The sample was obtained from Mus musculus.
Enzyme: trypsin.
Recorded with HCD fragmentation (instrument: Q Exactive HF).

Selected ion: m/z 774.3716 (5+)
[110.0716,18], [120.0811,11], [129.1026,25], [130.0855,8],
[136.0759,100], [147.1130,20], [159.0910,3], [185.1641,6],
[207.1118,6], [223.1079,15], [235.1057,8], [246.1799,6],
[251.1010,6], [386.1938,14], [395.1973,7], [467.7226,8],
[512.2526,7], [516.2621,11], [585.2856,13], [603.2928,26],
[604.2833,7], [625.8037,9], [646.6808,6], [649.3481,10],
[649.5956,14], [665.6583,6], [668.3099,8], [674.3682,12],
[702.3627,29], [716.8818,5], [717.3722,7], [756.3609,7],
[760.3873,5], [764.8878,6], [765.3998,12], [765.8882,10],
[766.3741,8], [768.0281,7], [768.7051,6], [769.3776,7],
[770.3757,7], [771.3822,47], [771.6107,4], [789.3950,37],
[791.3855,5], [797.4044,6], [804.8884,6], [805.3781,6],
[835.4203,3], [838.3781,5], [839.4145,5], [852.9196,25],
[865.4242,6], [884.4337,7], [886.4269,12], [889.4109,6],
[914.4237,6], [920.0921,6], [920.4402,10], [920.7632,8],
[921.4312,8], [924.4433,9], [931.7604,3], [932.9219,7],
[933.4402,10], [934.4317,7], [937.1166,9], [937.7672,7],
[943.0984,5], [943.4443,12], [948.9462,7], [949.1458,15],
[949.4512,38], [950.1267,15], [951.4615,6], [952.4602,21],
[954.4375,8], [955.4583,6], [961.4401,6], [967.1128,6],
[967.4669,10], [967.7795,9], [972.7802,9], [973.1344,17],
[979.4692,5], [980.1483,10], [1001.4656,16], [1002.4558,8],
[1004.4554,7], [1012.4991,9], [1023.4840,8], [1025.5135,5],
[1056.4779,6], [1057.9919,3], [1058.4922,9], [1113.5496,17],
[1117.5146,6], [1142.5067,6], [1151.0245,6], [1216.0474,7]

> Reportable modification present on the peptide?
No.

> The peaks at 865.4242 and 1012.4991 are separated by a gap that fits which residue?
The distance between the peaks is 147.0749, which fits the residue mass of phenylalanine (F), 147.0684.

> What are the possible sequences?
{"REVMSVSYASTNLEWLHGCPPPYHTFEEPTYVK": "99%"}

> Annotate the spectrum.
- 147.1130: y1 +K
- 246.1799: y2 +V
- 865.4242: y7
- 1012.4991: y8 +F
- 1113.5496: y9 +T
- 625.8037: y10²⁺ +H
- 852.9196: y14²⁺
- 932.9219: y16²⁺ +GC
- 1001.4656: y17²⁺ +H
- 1057.9919: y18²⁺ +L
- 1151.0245: y19²⁺ +W
- 886.4269: y22³⁺ +NLE
- 920.0921: y23³⁺ +T
- 972.7802: y25³⁺ +AS
- 516.2621: b4
- 603.2928: b5 +S
- 702.3627: b6 +V
- 789.3950: b7 +S
- 395.1973: b7²⁺
- 952.4602: b8 +Y
- 1023.4840: b9 +A
- 512.2526: b9²⁺
- 129.1026: y1-H2O
- 130.0855: y1-NH3
- 585.2856: b5-H2O
- 771.3822: b7-H2O
- 386.1938: b7-H2O²⁺
- 934.4317: b8-H2O
- 467.7226: b8-H2O²⁺
- 674.3682: a6
- 207.1118: int(YA-CO)
- 223.1079: int(SY-CO)
- 235.1057: int(YA)
- 251.1010: int(SY)
- 110.0716: immonium H
- 120.0811: immonium F
- 136.0759: immonium Y
- 159.0910: immonium W

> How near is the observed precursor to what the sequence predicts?
m/z calculated: 774.3687. Resulting error: +3.7 ppm.

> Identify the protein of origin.
Cytochrome c oxidase subunit 1 (Mtco1, P00397), residues 480 to 512 (not unique: other genes encoding it, 3).

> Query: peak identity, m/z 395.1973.
That's b7²⁺ at m/z 395.1973, in other words the first 7 residues (REVMSVS), charge 2+.

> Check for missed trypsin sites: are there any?
1: after R1.